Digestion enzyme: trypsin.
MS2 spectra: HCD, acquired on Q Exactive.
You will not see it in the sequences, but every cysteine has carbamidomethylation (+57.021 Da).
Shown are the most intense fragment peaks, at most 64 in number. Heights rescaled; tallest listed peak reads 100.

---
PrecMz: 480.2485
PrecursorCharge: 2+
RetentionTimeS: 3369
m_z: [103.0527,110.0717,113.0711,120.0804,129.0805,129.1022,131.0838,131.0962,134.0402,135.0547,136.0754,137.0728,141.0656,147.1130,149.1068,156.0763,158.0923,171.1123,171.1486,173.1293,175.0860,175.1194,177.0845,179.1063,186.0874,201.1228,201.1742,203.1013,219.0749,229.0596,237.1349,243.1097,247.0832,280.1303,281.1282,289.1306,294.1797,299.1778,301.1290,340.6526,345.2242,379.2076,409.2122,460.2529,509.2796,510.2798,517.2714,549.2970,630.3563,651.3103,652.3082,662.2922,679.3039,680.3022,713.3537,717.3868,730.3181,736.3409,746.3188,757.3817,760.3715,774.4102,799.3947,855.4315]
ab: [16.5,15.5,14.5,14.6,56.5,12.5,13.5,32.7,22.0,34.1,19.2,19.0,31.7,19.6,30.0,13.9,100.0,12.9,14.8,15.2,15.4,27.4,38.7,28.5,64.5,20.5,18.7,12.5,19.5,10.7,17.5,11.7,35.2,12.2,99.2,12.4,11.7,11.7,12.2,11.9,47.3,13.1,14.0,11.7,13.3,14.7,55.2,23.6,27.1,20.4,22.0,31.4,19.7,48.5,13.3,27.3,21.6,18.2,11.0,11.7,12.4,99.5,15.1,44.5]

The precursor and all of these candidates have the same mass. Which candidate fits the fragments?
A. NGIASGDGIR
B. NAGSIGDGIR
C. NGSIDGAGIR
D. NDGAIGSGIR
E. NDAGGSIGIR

B. Per candidate, the matched b and y ions number 4 for A, 9 for B, 2 for C, 2 for D and 2 for E.

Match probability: 0.99
Interpreted peaks:
158.0923  a(2)
774.4102  y(8)
186.0874  b(2)
517.2714  y(5)
345.2242  y(3)
175.1194  y(1)
717.3868  y(7)
630.3563  y(6)
460.2529  y(4)
243.1097  b(3)
757.3817  y(8)-NH3